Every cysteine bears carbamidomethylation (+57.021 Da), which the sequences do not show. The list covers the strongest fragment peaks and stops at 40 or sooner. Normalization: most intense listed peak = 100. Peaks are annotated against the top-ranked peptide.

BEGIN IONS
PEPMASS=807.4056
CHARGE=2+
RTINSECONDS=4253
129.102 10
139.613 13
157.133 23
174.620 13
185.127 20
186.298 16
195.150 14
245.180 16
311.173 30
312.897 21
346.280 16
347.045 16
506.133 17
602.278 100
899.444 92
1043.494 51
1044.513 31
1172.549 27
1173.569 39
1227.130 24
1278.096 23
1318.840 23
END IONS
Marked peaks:
y5	602.278
y10	1043.494
y11 +E	1172.549
b2 +AL	185.127
b10	899.444
y1-H2O	129.102
b4-H2O	311.173
a2	157.133
Sequences that fit:
  ALGSLEGSPSLPDQDK, probability 0.90
Mods: none; Mass error: +1.4 ppm; Matched intensity: 56%; Bonds covered: 5 of 15; Species: Mus musculus; Measured neutral mass: 1612.797 Da; Residues whose order the peaks leave open: A1-L2, G3-L5, G7-S10, P12-K16

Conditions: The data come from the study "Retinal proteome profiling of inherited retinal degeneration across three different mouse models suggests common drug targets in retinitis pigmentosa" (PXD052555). The sample material stems from Mus musculus. Sample conditions: material: retina; genotype: Pde6b rd10 homozygous; health: retinitis pigmentosa model; time: postnatal day 38; setting: dark rearing to postnatal day 28, then cyclic light rearing for 9 days; sex: male. The sample was digested using trypsin. Tandem mass spectra were obtained on Q Exactive by means of HCD fragmentation.